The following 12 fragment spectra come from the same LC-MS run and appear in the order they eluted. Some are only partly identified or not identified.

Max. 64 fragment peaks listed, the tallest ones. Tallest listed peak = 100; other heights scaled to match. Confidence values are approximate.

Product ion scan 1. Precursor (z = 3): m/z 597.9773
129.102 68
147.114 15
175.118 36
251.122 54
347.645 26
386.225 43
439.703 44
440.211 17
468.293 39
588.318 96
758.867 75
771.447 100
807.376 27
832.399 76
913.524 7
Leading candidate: HEGDSAPLAAAPAQTAKR via the M+1 peak
Estimated confidence: very likely
Modified residues: none
Elemental formula: C75H123N25O26
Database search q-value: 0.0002
Taxon: Pseudomonas putida
Peak assignments:
y1: 175.118
b7++: 347.645
y7++: 386.225
b9++: 439.703
y7: 771.447
b8: 807.376
y9: 913.524

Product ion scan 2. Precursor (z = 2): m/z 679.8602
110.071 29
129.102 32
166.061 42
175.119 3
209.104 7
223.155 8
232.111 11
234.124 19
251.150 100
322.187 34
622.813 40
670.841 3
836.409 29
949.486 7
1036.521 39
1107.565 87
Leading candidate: IHASISEVSSATR via the M+1 peak
Estimated confidence: near certain
Modified residues: none
Elemental formula: C56H96N18O21
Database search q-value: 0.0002
Taxon: Pseudomonas putida
Peak assignments:
imm. H: 110.071
y1: 175.119
internal HA: 209.104
a2: 223.155
b2: 251.150
b3: 322.187
y12++: 622.813
prec-NH3++: 670.841
y8: 836.409
y9: 949.486
y10: 1036.521
y11: 1107.565

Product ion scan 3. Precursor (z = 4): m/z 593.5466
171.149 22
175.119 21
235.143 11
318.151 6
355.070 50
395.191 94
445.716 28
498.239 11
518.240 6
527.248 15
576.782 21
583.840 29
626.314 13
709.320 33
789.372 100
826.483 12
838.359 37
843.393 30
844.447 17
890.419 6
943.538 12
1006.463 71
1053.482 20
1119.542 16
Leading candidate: GVYHLTGDYIVVYTPGHGHER via the M+1 peak
Estimated confidence: near certain
Modified residues: none
Elemental formula: C108H156N30O31
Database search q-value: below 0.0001
Taxon: Pseudomonas putida
Peak assignments:
y1: 175.119
y5++: 318.151
y7++: 395.191
y8++: 445.716
y4: 498.239
y9-H2O++: 518.240
y9++: 527.248
y10++: 576.782
y11++: 626.314
y7: 789.372
b8: 843.393
y8: 890.419
b9: 1006.463
y9: 1053.482
b10: 1119.542

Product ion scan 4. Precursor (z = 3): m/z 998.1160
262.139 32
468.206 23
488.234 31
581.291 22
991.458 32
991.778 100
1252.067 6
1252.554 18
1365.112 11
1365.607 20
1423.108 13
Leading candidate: QMLQEMGREPTPEELGERMEMPEDK via the M+2 peak
Estimated confidence: toss-up
Peak assignments:
y2: 262.139
y4: 488.234
prec-H2O+++: 991.458
prec-NH3+++: 991.778
b21++: 1252.067
b23++: 1365.112
b23++ isotope: 1365.607
y24-NH3++: 1423.108

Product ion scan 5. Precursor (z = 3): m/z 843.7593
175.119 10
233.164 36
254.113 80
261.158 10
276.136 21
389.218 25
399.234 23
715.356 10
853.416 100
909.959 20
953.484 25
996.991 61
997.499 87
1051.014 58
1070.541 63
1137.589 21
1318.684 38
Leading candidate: IFQFSSIGEDTPDLKYKGEPTR via the M+1 peak
Estimated confidence: very likely
Modified residues: none
Elemental formula: C114H174N28O37
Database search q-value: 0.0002
Taxon: Pseudomonas putida
Peak assignments:
y1: 175.119
a2: 233.164
b2: 261.158
b3: 389.218
y15++: 853.416
y16++: 909.959
y17++: 953.484
y18++: 996.991
y18++ isotope: 997.499
y19++: 1070.541

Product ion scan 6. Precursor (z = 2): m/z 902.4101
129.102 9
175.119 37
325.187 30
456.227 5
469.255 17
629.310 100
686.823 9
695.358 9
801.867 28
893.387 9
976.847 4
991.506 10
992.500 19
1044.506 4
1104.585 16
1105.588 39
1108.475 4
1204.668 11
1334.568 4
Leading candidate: AETEDGRWYPEFFR via the M+1 peak
Estimated confidence: near certain
Modified residues: none
Elemental formula: C83H111N21O25
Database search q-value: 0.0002
Taxon: Pseudomonas putida
Peak assignments:
y1: 175.119
y3: 469.255
y9++: 629.310
y10++: 686.823
y5: 695.358
y12++: 801.867
prec-NH3++: 893.387
y7: 1044.506
b9: 1108.475
b11: 1334.568

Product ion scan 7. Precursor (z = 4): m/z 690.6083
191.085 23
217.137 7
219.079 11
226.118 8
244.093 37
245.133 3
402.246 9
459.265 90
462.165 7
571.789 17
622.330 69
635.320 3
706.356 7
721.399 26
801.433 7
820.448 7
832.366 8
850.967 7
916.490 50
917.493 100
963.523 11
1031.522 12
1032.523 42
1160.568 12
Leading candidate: MLMNNLDPQVAENPKELVVYGGIGR via the M+2 peak
Estimated confidence: very likely
Modified residues: none
Elemental formula: C120H197N33O37S2
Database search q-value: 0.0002
Taxon: Pseudomonas putida
Peak assignments:
a2: 217.137
internal PQ: 226.118
internal EN: 244.093
b2: 245.133
y4: 402.246
y5: 459.265
y6: 622.330
y7: 721.399
y15++: 801.433
b7: 832.366
y16++: 850.967
y18++: 963.523

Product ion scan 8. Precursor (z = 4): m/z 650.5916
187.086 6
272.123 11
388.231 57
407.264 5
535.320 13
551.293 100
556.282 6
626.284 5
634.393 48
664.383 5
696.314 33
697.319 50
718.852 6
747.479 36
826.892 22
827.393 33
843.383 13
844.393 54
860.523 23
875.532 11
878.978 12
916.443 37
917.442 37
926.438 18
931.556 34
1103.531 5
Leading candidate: NLRGDHKDGLGSWSEAQLVQFLK via the M+1 peak
Estimated confidence: very likely
Modified residues: none
Elemental formula: C115H180N34O35
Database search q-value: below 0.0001
Taxon: Pseudomonas putida
Peak assignments:
y3: 407.264
y4: 535.320
b5: 556.282
y5: 634.393
b13++: 718.852
y6: 747.479
b15++: 826.892
b15++ isotope: 827.393
y7: 875.532
b17-H2O++: 917.442
b17++: 926.438

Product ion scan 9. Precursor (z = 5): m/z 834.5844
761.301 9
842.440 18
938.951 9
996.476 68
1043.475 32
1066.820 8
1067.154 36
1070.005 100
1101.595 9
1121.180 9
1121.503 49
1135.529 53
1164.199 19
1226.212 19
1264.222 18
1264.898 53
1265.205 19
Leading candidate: IYVDGEQYAWRDGEDVMFDETYVHWVKNETDVTR via the M+3 peak
Estimated confidence: toss-up
Peak assignments:
y15++: 938.951
y16++: 996.476
y26+++: 1066.820
y26+++ isotope: 1067.154
y17++: 1070.005
y27+++: 1121.180
y18++: 1135.529
b30+++: 1226.212
y31+++: 1264.222

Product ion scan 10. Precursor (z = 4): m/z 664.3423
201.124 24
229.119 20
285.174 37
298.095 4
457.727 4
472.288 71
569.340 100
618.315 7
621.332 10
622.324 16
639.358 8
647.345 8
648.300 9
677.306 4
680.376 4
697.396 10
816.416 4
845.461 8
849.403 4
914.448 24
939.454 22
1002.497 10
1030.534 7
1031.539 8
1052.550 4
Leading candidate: VHPDVVYELVFLQAEPAQEGAWR via the M+1 peak
Estimated confidence: toss-up
Peak assignments:
y8++: 457.727
b6: 647.345
y8: 914.448
b8: 939.454
b9: 1052.550

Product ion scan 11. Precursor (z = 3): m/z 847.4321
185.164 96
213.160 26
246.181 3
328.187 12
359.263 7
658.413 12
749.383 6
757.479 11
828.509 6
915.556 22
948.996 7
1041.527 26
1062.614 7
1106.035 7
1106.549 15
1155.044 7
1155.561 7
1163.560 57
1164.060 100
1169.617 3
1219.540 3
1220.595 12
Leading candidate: VIDEGEYREQQEFSAVLADLVK via the M+2 peak
Estimated confidence: near certain
Modified residues: none
Elemental formula: C112H176N28O39
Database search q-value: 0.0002
Taxon: Pseudomonas putida
Peak assignments:
a2: 185.164
b2: 213.160
y2: 246.181
b3: 328.187
y3: 359.263
y6: 658.413
y7: 757.479
y8: 828.509
y9: 915.556
y18++: 1041.527
y10: 1062.614
y19++: 1106.035
y20-NH3++: 1155.044
y20++: 1163.560
y20++ isotope: 1164.060
b10: 1219.540

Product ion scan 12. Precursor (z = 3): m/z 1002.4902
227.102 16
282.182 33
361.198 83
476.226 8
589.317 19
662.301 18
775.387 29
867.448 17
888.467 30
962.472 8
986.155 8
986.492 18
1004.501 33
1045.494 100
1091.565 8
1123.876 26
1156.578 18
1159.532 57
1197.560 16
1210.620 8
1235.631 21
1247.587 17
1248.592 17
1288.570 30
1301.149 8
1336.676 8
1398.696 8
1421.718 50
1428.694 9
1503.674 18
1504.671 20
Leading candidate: VTVVGEQVFATAIWSQENPETEIDWR via the M+1 peak
Estimated confidence: toss-up
Other candidates: VTVVGEQ(deam)VFATAIWSQENPETEIDWR - long shot; VTVVGEQVFATAIWSQ(deam)ENPETEIDWR - long shot
The 1 Da shift has two readings: isotope or deamidation.
Taxon: Pseudomonas putida
Peak assignments (first sequence):
internal PE: 227.102
b3-H2O: 282.182
y2: 361.198
y3: 476.226
y4: 589.317
y8: 1045.494
y9: 1159.532
y10: 1288.570
y12: 1503.674
y12 isotope: 1504.671

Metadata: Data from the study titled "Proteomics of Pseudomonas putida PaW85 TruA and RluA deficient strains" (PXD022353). This sample is of Pseudomonas putida KT2440 origin. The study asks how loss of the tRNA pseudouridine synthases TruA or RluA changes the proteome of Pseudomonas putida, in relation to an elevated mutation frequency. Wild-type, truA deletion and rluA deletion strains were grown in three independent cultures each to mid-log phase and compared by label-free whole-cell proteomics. Cleavage enzyme: trypsin. Acquisition instrument: LTQ Orbitrap XL.